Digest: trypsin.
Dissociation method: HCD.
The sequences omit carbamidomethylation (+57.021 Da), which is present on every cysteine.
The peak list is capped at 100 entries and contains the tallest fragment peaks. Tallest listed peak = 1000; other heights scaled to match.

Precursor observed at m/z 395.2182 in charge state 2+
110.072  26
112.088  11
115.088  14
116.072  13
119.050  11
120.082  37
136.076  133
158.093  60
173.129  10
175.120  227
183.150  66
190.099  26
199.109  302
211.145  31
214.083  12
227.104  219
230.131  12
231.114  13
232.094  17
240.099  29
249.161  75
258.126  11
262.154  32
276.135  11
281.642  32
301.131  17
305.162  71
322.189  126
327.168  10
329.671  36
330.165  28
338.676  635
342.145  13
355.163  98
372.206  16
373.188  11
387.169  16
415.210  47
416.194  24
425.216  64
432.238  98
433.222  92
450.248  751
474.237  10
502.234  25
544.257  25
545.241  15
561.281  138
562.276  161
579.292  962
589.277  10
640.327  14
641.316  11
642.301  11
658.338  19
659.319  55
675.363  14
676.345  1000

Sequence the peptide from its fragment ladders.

The uncharged mass of the precursor at m/z 395.2182 (2+) is 788.422 Da.

From a start of water plus a proton (19.018), the y ions read from the C-terminal end:
y1 175.120: +156.102 = R
y2 322.189: +147.069 = F
y3 450.248: +128.059 = Q
y4 579.292: +129.044 = E
y5 676.345: +97.053 = P
Remainder from the last y ion to MH+: 113.08 = L/I

Peptide: IPEQFR | calculated mass: 788.418 Da. The mass differences alone cannot distinguish L from I.

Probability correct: 0.99
Fragment annotation: 175.120: y1, 322.189: y2, 450.248: y3, 579.292: y4, 676.345: y5, 338.676: y5 2+, 211.145: b2, 158.093: y1-NH3, 305.162: y2-NH3, 432.238: y3-H2O, 433.222: y3-NH3, 561.281: y4-H2O, 658.338: y5-H2O, 659.319: y5-NH3, 329.671: y5-H2O 2+, 330.165: y5-NH3 2+, 183.150: a2, 199.109: PE-CO internal, 227.104: PE internal, 276.135: QF internal, 355.163: PEQ internal, 502.234: PEQF internal, 112.088: imm(R-NH3), 120.082: imm(F)